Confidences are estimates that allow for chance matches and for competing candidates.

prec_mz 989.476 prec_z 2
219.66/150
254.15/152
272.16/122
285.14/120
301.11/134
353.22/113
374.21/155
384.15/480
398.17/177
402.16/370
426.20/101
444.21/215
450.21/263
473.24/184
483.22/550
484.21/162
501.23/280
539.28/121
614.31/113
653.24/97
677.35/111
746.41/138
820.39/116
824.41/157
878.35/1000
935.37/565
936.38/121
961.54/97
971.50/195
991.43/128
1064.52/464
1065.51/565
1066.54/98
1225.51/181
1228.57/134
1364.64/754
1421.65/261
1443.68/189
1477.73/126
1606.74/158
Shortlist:
* [Carbamidomethyl]-AGDTVIPLYIPQC[Carbamidomethyl]GEC[Carbamidomethyl]K: 0.35
Measured neutral mass: 1976.937 Da
Ion assignments:
b3: 301.11
int. PLY: 374.21
b4-H2O: 384.15
b4: 402.16
a5: 473.24
b5-H2O: 483.22
b5: 501.23
b6: 614.31
y5: 653.24
y7: 878.35
y8: 991.43
y11: 1364.64
y12: 1477.73

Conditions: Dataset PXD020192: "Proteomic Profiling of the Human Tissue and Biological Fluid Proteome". This sample is of Homo sapiens origin. Sample details: material: medulla oblongata; clinical group: normal. Digestion enzyme: trypsin. Mass spectrometer Q Exactive HF, fragmentation HCD.